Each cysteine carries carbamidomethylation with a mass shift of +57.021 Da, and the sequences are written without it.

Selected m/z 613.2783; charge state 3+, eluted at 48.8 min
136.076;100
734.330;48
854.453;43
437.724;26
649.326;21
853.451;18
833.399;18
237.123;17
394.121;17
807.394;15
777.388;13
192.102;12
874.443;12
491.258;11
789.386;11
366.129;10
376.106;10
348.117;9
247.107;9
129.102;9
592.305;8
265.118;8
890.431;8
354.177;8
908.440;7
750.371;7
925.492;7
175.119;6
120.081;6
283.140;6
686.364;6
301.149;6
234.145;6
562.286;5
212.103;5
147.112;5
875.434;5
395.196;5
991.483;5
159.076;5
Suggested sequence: YTEFNSSTTGTGTSQTR - 99%
Formula: C75H116N22O32 | Monoisotopic mass: 1836.8126 Da | Intensity explained: 45% | Bond coverage: 8 of 16 | Residues whose order the peaks leave open: Y1-T2, E3-T8, S14-T16
Assigned peaks:
175.119,y1 +R
491.258,y4 +SQT
592.305,y5 +T
649.326,y6 +G
750.371,y7 +T
807.394,y8 +G
908.440,y9 +T
265.118,b2 +YT
789.386,y8-H2O
395.196,y8-H2O^2+
890.431,y9-H2O
991.483,y10-H2O
247.107,b2-H2O
237.123,a2
159.076,internal TG
120.081,Imm-F
136.076,Imm-Y

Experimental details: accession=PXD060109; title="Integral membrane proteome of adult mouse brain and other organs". The sample originates from Mus musculus. Experimental condition: genotype: wild type; material: lung; extract: integral membrane fraction (carbonate-extracted); time: adult. Proteins were subjected to digestion with trypsin.